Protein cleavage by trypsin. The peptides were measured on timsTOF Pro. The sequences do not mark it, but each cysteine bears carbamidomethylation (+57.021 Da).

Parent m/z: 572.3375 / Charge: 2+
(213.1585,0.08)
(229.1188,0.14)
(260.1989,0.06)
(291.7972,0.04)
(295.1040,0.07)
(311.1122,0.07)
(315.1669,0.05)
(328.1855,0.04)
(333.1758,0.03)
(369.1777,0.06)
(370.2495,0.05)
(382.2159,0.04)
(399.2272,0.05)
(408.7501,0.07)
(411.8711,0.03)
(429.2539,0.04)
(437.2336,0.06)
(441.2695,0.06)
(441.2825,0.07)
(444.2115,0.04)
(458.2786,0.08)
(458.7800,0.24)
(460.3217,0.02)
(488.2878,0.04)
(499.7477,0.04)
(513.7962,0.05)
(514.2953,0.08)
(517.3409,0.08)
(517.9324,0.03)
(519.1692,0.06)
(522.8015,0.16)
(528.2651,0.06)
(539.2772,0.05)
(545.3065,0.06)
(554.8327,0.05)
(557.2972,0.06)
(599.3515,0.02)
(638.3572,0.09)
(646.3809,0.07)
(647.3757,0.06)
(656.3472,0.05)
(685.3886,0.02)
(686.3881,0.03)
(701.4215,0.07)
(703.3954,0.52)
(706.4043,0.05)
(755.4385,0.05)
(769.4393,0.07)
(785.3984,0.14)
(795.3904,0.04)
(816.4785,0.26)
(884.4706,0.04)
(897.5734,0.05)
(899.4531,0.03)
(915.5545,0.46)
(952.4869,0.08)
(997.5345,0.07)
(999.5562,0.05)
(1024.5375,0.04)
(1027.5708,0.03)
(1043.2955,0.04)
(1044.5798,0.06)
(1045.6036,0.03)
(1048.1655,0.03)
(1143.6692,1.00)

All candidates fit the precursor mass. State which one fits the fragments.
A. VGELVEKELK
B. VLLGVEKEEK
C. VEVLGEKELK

Selected: C, VEVLGEKELK. Tally of matched b and y ions: 8 for A, 3 for B and 15 for C.

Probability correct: 0.99
Fragment assignments: 229.1188: b_2; 260.1989: y_2; 315.1669: internal-GEK; 328.1855: b_3; 399.2272: internal-EVLG; 408.7501: y_7++; 441.2695: b_4; 444.2115: internal-GEKE; 458.2786: y_8++; 513.7962: y_9-H2O++; 514.2953: y_9-NH3++; 517.3409: y_4; 522.8015: y_9++; 646.3809: y_5; 685.3886: y_6-H2O; 703.3954: y_6; 755.4385: b_7; 816.4785: y_7; 884.4706: b_8; 915.5545: y_8; 1027.5708: y_9-NH3; 1044.5798: y_9; 1143.6692: prec